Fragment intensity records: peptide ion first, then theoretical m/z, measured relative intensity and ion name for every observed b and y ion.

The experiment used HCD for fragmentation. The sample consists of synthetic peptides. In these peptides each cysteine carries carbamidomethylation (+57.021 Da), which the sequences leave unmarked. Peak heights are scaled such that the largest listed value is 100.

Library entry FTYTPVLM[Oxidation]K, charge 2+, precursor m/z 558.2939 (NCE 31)
(147.113 64%) y_1,(249.123 45%) b_2,(294.148 31%) y_2,(302.180 53%) y_5²⁺,(352.704 1%) y_6²⁺,(407.232 27%) y_3,(412.187 5%) b_3,(484.760 5%) y_8²⁺,
(506.301 11%) y_4,(513.234 5%) b_4,(603.353 100%) y_5,(704.401 27%) y_6,(822.440 2%) b_7,(867.464 61%) y_7,(968.512 21%) y_8

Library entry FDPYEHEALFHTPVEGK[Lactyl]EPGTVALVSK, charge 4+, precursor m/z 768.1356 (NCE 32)
(147.113 12%) y_1,(234.145 34%) y_2,(263.103 17%) b_2,(333.213 14%) y_3,(360.155 3%) b_3,(387.740 1%) y_8²⁺,(436.266 100%) y_9²⁺,(446.297 12%) y_4,
(517.334 22%) y_5,(616.403 25%) y_6,(625.280 1%) b_10²⁺,(652.261 4%) b_5,(693.809 1%) b_11²⁺,(694.381 8%) y_19³⁺,(717.451 14%) y_7,(733.672 2%) b_18³⁺,
(744.333 10%) b_12²⁺,(774.472 24%) y_8,(789.320 4%) b_6,(792.859 4%) b_13²⁺,(818.713 2%) b_21³⁺,(842.394 10%) b_14²⁺,(842.462 1%) y_16²⁺,(871.525 94%) y_9,
(906.915 7%) b_15²⁺,(913.110 2%) b_24³⁺,(918.363 4%) b_7,(935.426 24%) b_16²⁺,(936.480 2%) y_25³⁺,(1000.567 10%) y_10,(1035.484 30%) b_17²⁺,(1100.005 26%) b_18²⁺,
(1102.484 6%) b_9,(1177.042 2%) b_20²⁺,(1227.566 3%) b_21²⁺,(1249.552 4%) b_10,(1257.705 1%) y_12,(1312.619 5%) b_23²⁺,(1386.611 1%) b_11,(1487.659 7%) b_12,
(1683.780 1%) b_14,(1869.844 1%) b_16

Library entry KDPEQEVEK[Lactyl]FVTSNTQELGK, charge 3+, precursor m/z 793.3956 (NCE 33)
(147.113 10%) y_1,(204.134 24%) y_2,(244.129 13%) b_2,(317.218 19%) y_3,(341.182 2%) b_3,(446.261 15%) y_4,(470.225 8%) b_4,(489.249 4%) y_9²⁺,
(574.320 8%) y_5,(578.280 21%) b_9²⁺,(598.283 9%) b_5,(651.814 6%) b_10²⁺,(675.367 19%) y_6,(727.326 15%) b_6,(751.872 5%) b_12²⁺,(789.410 21%) y_7,
(826.394 19%) b_7,(876.442 46%) y_8,(955.437 38%) b_8,(977.490 100%) y_9,(1076.558 33%) y_10,(1155.553 44%) b_9,(1223.627 19%) y_11,(1302.621 25%) b_10,
(1401.690 6%) b_11

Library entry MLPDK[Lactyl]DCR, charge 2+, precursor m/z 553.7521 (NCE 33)
(175.119 85%) y_1,(245.132 100%) b_2,(386.681 6%) b_6²⁺,(466.696 3%) b_7²⁺

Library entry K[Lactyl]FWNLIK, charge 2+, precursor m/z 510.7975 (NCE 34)
(147.113 62%) y_1,(244.166 4%) y_4²⁺,(260.197 27%) y_2,(348.192 33%) b_2,(373.281 14%) y_3,(487.324 24%) y_4,(534.271 19%) b_3,(648.314 25%) b_4,
(673.403 100%) y_5,(761.398 25%) b_5,(820.472 58%) y_6

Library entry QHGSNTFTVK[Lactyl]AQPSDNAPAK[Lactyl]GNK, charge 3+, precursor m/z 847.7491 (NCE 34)
(147.113 12%) y_1,(261.156 8%) y_2,(266.125 6%) b_2,(318.177 14%) y_3,(518.293 15%) y_4,(585.791 16%) y_11²⁺,(586.788 7%) b_10²⁺,(686.383 87%) y_6,
(757.420 21%) y_7,(772.337 8%) b_7,(871.463 11%) y_8,(873.385 14%) b_8,(972.453 58%) b_9,(986.490 11%) y_9,(1073.522 12%) y_10,(1170.575 100%) y_11,
(1172.569 17%) b_10,(1243.607 8%) b_11,(1369.671 5%) y_13,(1371.665 8%) b_12

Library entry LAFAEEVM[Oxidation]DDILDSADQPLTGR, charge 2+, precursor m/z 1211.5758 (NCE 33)
(175.119 62%) y_1,(185.128 22%) b_2,(232.140 26%) y_2,(332.197 32%) b_3,(333.188 23%) y_3,(543.325 100%) y_5,(671.383 88%) y_6,(944.480 62%) y_9,
(1059.506 24%) y_10,(1172.591 50%) y_11,(1285.675 22%) y_12,(1400.702 25%) y_13,(1662.764 32%) y_15

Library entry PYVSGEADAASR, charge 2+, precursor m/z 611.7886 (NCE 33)
(175.119 4%) y_1,(261.123 71%) b_2,(262.151 1%) y_2,(333.188 2%) y_3,(360.192 12%) b_3,(404.225 22%) y_4,(432.196 1%) y_9²⁺,(447.224 3%) b_4,
(481.731 1%) y_10²⁺,(504.245 1%) b_5,(519.252 5%) y_5,(590.289 14%) y_6,(633.288 1%) b_6,(704.325 1%) b_7,(719.332 7%) y_7,(776.353 29%) y_8,
(819.352 1%) b_8,(863.385 100%) y_9,(961.426 1%) b_10,(962.454 83%) y_10,(1125.517 30%) y_11

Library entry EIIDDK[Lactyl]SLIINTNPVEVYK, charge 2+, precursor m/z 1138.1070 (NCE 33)
(147.113 33%) y_1,(243.134 69%) b_2,(310.176 44%) y_2,(356.218 8%) b_3,(409.245 16%) y_3,(538.287 35%) y_4,(586.272 17%) b_5,(734.408 100%) y_6,
(786.388 13%) b_6,(848.451 29%) y_7,(873.420 17%) b_7,(949.499 26%) y_8,(986.504 12%) b_8,(1063.542 86%) y_9,(1176.626 98%) y_10,(1289.710 61%) y_11,
(1402.794 31%) y_12,(1489.826 40%) y_13

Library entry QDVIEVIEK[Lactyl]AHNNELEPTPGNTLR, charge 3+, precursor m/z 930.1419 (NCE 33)
(175.119 39%) y_1,(244.093 45%) b_2,(329.188 5%) y_6²⁺,(343.161 43%) b_3,(657.368 36%) y_6,(796.395 19%) y_14²⁺,(855.468 100%) y_8,(984.511 21%) y_9,
(996.493 14%) y_17²⁺,(1053.035 17%) y_18²⁺,(1097.595 19%) y_10,(1102.569 9%) y_19²⁺,(1167.090 19%) y_20²⁺,(1223.632 9%) y_21²⁺,(1340.680 10%) y_12,(1454.723 10%) y_13,
(1591.782 13%) y_14

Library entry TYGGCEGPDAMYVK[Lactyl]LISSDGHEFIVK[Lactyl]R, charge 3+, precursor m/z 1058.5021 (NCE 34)
(175.119 33%) y_1,(265.118 25%) b_2,(322.140 6%) b_3,(375.235 16%) y_2,(379.161 7%) b_4,(474.303 23%) y_3,(500.782 3%) y_7²⁺,(587.388 12%) y_4,
(673.839 12%) y_11²⁺,(725.256 3%) b_7,(730.381 10%) y_12²⁺,(734.456 22%) y_5,(786.923 5%) y_13²⁺,(863.499 20%) y_6,(886.981 18%) y_14²⁺,(1000.557 9%) y_7,
(1018.047 4%) y_16²⁺,(1057.579 54%) y_8,(1083.567 5%) y_17²⁺,(1119.085 6%) y_18²⁺,(1172.606 18%) y_9,(1225.125 3%) y_20²⁺,(1253.636 8%) y_21²⁺,(1259.638 35%) y_10,
(1346.670 100%) y_11,(1459.754 55%) y_12,(1572.838 40%) y_13,(1772.954 26%) y_14,(1872.023 9%) y_15